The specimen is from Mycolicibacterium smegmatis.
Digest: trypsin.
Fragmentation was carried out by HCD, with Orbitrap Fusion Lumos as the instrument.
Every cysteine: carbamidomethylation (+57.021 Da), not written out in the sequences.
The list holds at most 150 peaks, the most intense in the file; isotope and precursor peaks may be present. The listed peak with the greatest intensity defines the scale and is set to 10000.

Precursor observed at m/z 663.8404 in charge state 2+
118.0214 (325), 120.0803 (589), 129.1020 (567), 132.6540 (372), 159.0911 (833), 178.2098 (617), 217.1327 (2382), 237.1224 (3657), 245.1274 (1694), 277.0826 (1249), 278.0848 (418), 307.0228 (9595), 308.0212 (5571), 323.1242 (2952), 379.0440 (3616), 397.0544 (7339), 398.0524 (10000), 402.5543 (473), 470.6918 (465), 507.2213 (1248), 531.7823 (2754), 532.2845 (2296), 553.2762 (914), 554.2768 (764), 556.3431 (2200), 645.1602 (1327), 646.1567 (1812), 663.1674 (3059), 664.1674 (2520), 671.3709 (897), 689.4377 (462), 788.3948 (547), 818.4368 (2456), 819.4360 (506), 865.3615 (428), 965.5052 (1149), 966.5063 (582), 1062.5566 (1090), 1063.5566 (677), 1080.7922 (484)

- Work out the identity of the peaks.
  a2 (237.1224), y9^2+ (531.7823), y7 (818.4368), y9^2+ isotope (532.2845), y5 (556.3431), internal PFFD (507.2213), y8 (965.5052), y9 (1062.5566), y6 (671.3709), y9 isotope (1063.5566), imm. F (120.0803), y8 isotope (966.5063), y1-H2O (129.1020), y7 isotope (819.4360)

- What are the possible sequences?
  * TYPFFDPIAQK (confidence 0.99)

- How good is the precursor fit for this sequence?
  The m/z should be 663.8401 in theory, so the error is +0.5 ppm.

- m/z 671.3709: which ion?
  For m/z 671.3709, the assignment is y6: the last 6 residues (DPIAQK), charge 1+.

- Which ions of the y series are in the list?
  y5, y6, y7, y8 and y9.